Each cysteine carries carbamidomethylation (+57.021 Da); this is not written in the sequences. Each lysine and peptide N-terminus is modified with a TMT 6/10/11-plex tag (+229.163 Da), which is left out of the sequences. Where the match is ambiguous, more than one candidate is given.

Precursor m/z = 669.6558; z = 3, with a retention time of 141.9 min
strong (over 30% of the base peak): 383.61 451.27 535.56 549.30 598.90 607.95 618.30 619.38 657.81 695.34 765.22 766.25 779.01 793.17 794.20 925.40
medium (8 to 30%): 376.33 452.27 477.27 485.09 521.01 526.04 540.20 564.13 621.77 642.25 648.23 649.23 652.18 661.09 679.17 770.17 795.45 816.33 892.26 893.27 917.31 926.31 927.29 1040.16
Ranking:
1. FDIEM[+15.9949]SM[+15.9949]RGDIFER: 0.90
Modified residues: oxidation on M5 and oxidation on M7; Elemental formula: C83[13C]4H136N21[15N]O28S2; Error: +0.8 ppm; Matched intensity: 19%; From protein: Neurolysin, mitochondrial (NLN, Q9BYT8); Location: 132-145; Species: Homo sapiens; Precursor neutral mass: 2005.946 Da; Stretches of unproven order: D2-M5, S6-G9, D10-I11, F12-E13
Assigned peaks:
y3 451.27
y5 679.17
y9+++ 376.33
y13++ 816.33
b11++ 779.01
b13++ 917.31
b7-H2O++ 549.30
y4 or y9++ 564.13
y3 isotope 452.27

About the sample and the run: The origin of the sample is Homo sapiens. Recorded for this sample: run type: fraction series; material: hiPSC-derived pancreatic endocrine cells and adult pancreatic islets (mixed in TMT pool); extract: basic pH reversed-phase peptide fraction. The peptides result from digestion with trypsin. Fragmentation by CID; spectra measured on Orbitrap Fusion. MS2 resolution: low (0.5 m/z tolerance).